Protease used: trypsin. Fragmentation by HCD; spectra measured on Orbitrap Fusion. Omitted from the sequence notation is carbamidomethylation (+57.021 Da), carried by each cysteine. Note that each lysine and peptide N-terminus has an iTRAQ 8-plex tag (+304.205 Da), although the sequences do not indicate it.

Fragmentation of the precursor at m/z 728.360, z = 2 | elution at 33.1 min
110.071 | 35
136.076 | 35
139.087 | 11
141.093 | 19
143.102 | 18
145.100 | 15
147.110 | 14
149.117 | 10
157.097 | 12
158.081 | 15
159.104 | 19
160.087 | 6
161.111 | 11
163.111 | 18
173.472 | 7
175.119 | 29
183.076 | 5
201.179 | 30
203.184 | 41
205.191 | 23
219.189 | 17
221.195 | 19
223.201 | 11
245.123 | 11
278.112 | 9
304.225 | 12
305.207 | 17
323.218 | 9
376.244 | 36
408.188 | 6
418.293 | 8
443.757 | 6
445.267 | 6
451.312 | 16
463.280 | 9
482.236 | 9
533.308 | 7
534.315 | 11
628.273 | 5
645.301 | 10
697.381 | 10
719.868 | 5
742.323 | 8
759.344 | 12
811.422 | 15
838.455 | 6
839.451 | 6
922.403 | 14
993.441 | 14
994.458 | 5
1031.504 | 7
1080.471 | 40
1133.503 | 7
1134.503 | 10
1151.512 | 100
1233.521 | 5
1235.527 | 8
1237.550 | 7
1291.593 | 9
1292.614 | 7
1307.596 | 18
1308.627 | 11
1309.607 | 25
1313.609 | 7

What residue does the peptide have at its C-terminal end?
Arginine (R).

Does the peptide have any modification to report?
Modifications to report: none.

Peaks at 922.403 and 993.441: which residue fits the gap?
Difference 71.038, in line with alanine (A) (residue mass 71.037).

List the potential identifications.
1. ASAYNYGYSR	0.99

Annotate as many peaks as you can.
[(175.12, "y1"), (482.24, "y4"), (645.30, "y5"), (759.34, "y6"), (922.40, "y7"), (993.44, "y8"), (1080.47, "y9"), (376.24, "b1"), (463.28, "b2"), (534.32, "b3"), (697.38, "b4"), (811.42, "b5"), (1031.50, "b7"), (245.12, "y2-NH3"), (408.19, "y3-NH3"), (628.27, "y5-NH3"), (742.32, "y6-NH3"), (445.27, "b2-H2O"), (136.08, "imm(Y)")]

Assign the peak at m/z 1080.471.
Assignment for m/z 1080.471: y9, i.e. the last 9 residues (SAYNYGYSR), charge 1+.